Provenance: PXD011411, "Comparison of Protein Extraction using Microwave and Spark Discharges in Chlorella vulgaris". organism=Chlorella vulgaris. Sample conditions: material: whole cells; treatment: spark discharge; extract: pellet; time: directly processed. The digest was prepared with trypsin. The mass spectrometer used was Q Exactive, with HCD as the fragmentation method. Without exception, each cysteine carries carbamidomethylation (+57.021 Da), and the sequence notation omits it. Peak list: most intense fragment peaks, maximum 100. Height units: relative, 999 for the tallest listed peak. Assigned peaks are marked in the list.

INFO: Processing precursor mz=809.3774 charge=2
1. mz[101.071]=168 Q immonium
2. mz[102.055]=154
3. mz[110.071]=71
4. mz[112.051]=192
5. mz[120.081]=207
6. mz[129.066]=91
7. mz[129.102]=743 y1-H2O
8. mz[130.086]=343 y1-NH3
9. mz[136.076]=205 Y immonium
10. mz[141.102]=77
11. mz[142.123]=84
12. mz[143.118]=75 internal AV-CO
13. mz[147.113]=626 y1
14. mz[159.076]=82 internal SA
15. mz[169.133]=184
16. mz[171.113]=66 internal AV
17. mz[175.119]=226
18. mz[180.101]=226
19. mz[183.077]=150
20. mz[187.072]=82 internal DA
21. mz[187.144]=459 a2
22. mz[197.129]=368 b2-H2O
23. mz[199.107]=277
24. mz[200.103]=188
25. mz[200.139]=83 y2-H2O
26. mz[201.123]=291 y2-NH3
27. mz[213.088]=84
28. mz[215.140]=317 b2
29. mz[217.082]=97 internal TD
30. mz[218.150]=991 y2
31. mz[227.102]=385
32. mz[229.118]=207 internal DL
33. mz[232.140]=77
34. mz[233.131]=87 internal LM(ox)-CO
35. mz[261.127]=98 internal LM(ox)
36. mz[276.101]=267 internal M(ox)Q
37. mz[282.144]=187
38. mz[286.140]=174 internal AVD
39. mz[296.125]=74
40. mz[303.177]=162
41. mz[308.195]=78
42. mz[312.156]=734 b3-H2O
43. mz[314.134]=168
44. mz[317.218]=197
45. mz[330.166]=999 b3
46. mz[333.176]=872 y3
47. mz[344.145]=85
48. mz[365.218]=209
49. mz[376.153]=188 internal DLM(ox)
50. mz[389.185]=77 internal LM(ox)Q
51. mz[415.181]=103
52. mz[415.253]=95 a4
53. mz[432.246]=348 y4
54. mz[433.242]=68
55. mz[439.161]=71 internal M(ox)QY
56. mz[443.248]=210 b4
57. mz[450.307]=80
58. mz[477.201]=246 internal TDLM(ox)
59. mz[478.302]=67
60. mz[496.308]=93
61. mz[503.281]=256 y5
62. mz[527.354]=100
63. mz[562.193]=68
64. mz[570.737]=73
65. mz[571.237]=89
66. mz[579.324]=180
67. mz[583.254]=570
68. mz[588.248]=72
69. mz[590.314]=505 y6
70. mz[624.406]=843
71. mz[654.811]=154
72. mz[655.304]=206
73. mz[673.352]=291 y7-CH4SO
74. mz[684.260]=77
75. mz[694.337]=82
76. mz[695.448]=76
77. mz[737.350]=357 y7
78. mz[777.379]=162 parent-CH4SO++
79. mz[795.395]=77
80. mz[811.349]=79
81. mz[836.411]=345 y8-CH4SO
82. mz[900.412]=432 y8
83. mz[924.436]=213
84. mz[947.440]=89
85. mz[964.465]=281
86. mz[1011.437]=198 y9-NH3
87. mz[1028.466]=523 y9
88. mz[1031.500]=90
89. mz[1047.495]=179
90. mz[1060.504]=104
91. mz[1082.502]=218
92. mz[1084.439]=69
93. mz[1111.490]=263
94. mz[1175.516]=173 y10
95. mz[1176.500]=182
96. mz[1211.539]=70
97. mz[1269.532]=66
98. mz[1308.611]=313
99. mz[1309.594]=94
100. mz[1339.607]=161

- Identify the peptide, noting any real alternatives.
  LTDLM(ox)QYM(ox)SAVDAK
Estimated confidence: confident, 99%

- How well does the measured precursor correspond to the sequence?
  The calculated m/z is 809.3786, so the error is -1.5 ppm.

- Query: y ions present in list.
  y1, y2, y3, y4, y5, y6, y7, y8, y9 and y10.

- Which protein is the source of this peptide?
  Glyceraldehyde-3-phosphate dehydrogenase (D9Q98_003524, A0A9D4TSS6), residues 378 to 391.

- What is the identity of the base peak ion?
  The signal at m/z 330.166 is annotated b3: the first 3 residues (LTD), charge 1+.